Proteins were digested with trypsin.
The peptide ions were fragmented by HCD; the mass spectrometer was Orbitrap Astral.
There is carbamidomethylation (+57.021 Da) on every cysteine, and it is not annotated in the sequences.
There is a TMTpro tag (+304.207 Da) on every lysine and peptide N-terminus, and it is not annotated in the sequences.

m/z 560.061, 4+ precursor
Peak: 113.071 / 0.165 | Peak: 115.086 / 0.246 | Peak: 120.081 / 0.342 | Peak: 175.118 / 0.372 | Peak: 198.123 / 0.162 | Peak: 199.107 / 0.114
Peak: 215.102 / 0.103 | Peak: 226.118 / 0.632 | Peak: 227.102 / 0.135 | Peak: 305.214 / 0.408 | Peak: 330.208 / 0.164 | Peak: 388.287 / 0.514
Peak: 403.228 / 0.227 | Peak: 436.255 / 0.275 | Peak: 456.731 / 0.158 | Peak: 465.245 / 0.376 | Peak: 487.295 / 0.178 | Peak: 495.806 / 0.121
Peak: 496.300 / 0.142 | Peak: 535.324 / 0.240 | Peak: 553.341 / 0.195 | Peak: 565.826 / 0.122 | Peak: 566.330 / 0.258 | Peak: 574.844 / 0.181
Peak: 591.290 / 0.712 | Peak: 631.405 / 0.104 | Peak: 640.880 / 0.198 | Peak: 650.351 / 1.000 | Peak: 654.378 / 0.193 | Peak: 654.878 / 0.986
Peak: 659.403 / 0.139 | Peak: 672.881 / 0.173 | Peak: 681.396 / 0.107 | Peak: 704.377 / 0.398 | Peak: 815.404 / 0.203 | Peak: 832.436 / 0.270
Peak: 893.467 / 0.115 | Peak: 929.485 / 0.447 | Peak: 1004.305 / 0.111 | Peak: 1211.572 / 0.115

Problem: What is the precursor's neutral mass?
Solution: Subtract 1.00728 from the m/z and multiply the result by 4: 2236.215 Da.

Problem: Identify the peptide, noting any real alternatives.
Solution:
* MVDPEKPQLGMIDR - 0.99

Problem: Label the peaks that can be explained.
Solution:
  175.118 y1
  198.123 PQ-CO internal
  199.107 PE-CO internal
  215.102 VD internal
  226.118 PQ internal
  227.102 PE internal
  305.214 intact tag
  403.228 y3
  436.255 b1
  456.731 y8-NH3(2+)
  465.245 y8(2+)
  535.324 b2
  591.290 y5
  650.351 b3
  654.878 b6(2+)
  659.403 PEK internal
  672.881 y9-NH3(2+)
  681.396 y9(2+)
  704.377 y6
  815.404 y7-NH3
  832.436 y7
  929.485 y8

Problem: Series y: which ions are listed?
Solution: y1, y3, y5, y6, y7, y8 and y9.

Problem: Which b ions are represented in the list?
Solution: b1, b2, b3 and b6.